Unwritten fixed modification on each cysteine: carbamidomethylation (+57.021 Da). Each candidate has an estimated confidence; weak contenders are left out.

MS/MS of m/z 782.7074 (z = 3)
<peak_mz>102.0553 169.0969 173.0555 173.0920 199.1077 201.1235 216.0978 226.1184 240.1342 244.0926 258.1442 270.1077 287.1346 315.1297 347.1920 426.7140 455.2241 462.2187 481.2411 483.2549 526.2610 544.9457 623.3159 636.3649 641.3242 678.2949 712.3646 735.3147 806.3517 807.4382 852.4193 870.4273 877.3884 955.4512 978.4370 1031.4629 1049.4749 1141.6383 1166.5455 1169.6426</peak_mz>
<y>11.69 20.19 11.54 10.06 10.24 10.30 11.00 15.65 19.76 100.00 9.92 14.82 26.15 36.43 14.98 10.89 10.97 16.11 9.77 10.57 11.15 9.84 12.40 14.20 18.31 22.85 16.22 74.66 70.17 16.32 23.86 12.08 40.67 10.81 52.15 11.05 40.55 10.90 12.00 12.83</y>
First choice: GDAAPAATGTAAAASLATAAGSEDAEK (90%)
PTMs: none
Elemental formula: C95H156N28O41
Precursor error: +0.9 ppm
Share of listed intensity explained: 72%
Backbone bonds with an ion: 12 of 26
From protein: Y-box-binding protein 3 (YBX3, P16989)
Taxon: Homo sapiens
Residues the ladder does not order: G1-D2, P5-A12, A13-L16, S22-E23, A25-K27
Peak annotations:
m/z 244.0926: b3
m/z 735.3147: y7
m/z 806.3517: y8
m/z 978.4370: y10
m/z 877.3884: y9
m/z 1049.4749: y11
m/z 315.1297: b4
m/z 287.1346: a4
m/z 678.2949: y6
m/z 169.0969: internal AP
m/z 240.1342: internal AAP
m/z 462.2187: y4
m/z 347.1920: y3
m/z 1166.5455: b15-H2O
m/z 102.0553: Imm-E
m/z 173.0555: b2
m/z 1031.4629: y11-H2O
m/z 216.0978: a3
m/z 955.4512: b12
m/z 201.1235: internal SL
m/z 173.0920: internal AT
m/z 258.1442: y2-H2O

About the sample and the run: The sample under study is from Homo sapiens. Experimental condition: strain: HCT116; material: cells; medium: SILAC RPMI 1640 with dialysed fetal bovine serum; extract: TiO2 phosphopeptide enrichment; method: triple SILAC, Q Exactive DDA Top10 phosphoproteome. Acquired with HCD fragmentation.